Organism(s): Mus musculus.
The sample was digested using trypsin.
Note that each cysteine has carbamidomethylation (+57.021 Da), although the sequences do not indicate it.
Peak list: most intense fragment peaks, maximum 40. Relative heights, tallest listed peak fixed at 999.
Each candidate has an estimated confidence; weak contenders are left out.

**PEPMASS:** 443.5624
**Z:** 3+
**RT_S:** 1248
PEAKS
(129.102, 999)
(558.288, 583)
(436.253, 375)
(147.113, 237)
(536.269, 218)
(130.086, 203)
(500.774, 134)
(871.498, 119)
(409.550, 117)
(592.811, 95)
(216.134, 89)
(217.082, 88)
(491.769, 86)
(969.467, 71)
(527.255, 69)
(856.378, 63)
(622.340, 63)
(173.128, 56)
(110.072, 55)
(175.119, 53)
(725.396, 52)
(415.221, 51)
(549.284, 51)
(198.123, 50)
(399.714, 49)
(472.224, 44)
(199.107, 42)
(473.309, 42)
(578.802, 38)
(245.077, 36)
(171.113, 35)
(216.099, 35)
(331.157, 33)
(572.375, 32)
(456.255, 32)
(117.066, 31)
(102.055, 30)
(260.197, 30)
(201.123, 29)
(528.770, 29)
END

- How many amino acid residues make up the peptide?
  Peptide length = 11 residues.

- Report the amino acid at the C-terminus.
  Lysine, K.

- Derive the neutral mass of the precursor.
  Applying (m/z − 1.00728) × 3 yields 1327.665 Da.

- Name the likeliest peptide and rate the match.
    GSICLHDKDRK: 0.99

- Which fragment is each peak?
  y1-H2O 129.102; y1 147.113; y8++ 536.269; y1-NH3 130.086; y9++ 592.811; imm H 110.072; y6++ 399.714; y7++ 456.255; a2 117.066

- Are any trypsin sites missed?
  Total missed: 2 (after K8 and R10).